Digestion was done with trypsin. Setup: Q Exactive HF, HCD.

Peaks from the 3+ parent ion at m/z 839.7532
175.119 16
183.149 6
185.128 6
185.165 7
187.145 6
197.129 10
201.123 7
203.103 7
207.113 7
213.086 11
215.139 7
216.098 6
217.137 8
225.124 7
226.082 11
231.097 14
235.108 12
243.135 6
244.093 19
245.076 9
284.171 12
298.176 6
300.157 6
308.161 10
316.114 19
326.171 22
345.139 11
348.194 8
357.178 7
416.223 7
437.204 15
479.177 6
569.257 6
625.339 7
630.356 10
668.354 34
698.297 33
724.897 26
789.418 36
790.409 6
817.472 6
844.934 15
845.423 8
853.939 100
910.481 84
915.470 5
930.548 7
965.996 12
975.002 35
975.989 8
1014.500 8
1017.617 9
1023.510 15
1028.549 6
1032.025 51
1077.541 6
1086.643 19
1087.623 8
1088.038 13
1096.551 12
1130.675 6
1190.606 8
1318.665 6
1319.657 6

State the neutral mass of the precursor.
M = (m/z − 1.00728) × 3 = 2516.238 Da.

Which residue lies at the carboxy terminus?
R, that is, arginine.

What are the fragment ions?
mz,ion
175.119,y1 +R
630.356,y5
668.354,y11++
724.897,y12++ +I
789.418,y13++ +E
853.939,y14++ +E
910.481,y15++ +I
975.002,y16++ +E
1032.025,y17++ +N
1096.551,y18++ +E
225.124,b2 +[-17.0265]-QL
326.171,b3 +T
569.257,b5 +EN
698.297,b6 +E
1318.665,y11-NH3
844.934,y14-H2O++
845.423,y14-NH3++
965.996,y16-H2O++
1023.510,y17-NH3++
1088.038,y18-NH3++
207.113,b2-H2O
308.161,b3-H2O
437.204,b4-H2O
197.129,a2
298.176,a3
187.145,LT-CO internal
201.123,IS internal
203.103,TE-CO internal
213.086,TE-H2O internal
215.139,LT internal
216.098,EN-CO internal
226.082,EN-H2O internal
231.097,TE internal
235.108,SF internal
243.135,EI internal
244.093,EN internal
245.076,DE internal
345.139,TEN internal
348.194,SFL internal
357.178,NEI internal
1319.657,y11-NH3 isotope

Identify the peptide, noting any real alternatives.
[-17.0265]-QLTENEIEEISSFLRDELNVR
Posterior probability: 99%